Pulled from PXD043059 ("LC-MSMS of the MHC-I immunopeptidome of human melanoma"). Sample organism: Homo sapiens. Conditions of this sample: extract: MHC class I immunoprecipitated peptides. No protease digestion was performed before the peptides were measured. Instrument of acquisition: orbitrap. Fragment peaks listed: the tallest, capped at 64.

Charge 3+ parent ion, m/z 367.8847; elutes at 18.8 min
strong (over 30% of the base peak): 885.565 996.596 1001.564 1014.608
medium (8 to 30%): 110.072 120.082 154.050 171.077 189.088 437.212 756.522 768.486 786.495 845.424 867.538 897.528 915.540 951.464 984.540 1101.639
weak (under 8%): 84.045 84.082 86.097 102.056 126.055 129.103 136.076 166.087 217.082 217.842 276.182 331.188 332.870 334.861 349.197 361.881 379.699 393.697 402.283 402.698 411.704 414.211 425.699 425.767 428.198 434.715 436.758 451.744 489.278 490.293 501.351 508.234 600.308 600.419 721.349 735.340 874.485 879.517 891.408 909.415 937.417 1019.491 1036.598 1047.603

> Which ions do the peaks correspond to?
Imm-E-H2O at 84.05 | Imm-K-NH3 at 84.08 | Imm-E at 102.06 | a_2 at 189.09 | b_2 at 217.08 | precursor-H2O^3 at 361.88 | y_3 at 402.28 | y_4 at 501.35 | y_5 at 600.42 | y_6 at 756.52 | y_7 at 885.57 | y_8-H2O at 996.60 | y_8 at 1014.61 | precursor at 1101.64

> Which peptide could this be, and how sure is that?
SEERVVRKV (0.99)

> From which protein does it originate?
Protein Jumonji (JARID2, Q92833), residues 24 to 32.

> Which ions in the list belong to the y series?
y3, y4, y5, y6, y7 and y8.

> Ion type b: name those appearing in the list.
b2.